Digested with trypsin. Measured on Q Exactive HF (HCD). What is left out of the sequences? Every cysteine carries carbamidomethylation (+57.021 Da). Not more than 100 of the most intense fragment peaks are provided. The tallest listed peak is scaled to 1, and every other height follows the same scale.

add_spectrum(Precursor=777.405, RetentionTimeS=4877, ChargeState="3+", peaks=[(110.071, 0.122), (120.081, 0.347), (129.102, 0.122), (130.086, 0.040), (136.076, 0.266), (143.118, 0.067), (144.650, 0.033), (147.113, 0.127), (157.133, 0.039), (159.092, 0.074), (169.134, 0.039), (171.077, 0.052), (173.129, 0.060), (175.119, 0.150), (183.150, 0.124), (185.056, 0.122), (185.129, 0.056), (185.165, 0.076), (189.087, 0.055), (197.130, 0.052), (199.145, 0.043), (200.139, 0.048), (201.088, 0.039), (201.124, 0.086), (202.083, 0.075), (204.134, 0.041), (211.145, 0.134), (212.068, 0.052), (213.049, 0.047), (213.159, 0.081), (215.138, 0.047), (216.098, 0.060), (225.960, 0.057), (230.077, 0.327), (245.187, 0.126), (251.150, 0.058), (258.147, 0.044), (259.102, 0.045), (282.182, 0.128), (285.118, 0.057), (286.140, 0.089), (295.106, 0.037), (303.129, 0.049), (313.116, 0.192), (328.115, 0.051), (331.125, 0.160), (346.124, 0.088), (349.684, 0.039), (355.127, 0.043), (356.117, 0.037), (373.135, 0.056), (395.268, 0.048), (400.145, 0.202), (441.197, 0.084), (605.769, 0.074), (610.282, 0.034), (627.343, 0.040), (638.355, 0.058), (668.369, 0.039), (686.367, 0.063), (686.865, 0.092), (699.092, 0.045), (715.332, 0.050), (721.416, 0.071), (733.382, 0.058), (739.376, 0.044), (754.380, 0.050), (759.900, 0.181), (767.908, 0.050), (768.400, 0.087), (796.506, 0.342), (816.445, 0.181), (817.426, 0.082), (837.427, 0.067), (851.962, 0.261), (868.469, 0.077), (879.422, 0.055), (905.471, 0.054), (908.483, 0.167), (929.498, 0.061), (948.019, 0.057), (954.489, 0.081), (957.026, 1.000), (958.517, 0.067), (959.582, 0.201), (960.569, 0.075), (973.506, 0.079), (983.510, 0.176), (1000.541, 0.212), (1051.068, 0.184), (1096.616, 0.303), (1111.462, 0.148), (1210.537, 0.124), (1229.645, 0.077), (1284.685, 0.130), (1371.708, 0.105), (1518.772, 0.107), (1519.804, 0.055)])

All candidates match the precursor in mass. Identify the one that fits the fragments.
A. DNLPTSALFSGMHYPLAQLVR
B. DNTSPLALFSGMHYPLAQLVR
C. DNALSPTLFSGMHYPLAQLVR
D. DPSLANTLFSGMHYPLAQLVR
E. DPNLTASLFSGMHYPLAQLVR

B (DNTSPLALFSGMHYPLAQLVR).

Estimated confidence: 99%
Fragment matches: 110.071: immonium H | 120.081: immonium F | 136.076: immonium Y | 157.133: LA-CO internal | 171.077: TS-H2O internal | 175.119: y1 | 183.150: PL-CO internal | 185.129: LA internal | 185.165: LV-CO internal | 189.087: TS internal | 202.083: a2 | 211.145: PL internal | 212.068: b2-H2O | 213.049: b2-NH3 | 213.159: LV internal | 216.098: NT internal | 230.077: b2 | 282.182: PLA internal | 286.140: TSP internal | 303.129: a3 | 313.116: b3-H2O | 331.125: b3 | 395.268: PLAL internal | 400.145: b4-H2O | 610.282: b6-H2O | 686.367: y12++ | 686.865: y12++ isotope | 759.900: y13++ | 796.506: y7 | 816.445: y14++ | 851.962: y15++ | 908.483: y16++ | 948.019: y17-H2O++ | 957.026: y17++ | 959.582: y8 | 1000.541: y18++ | 1051.068: y19++ | 1096.616: y9 | 1284.685: y11 | 1371.708: y12 | 1518.772: y13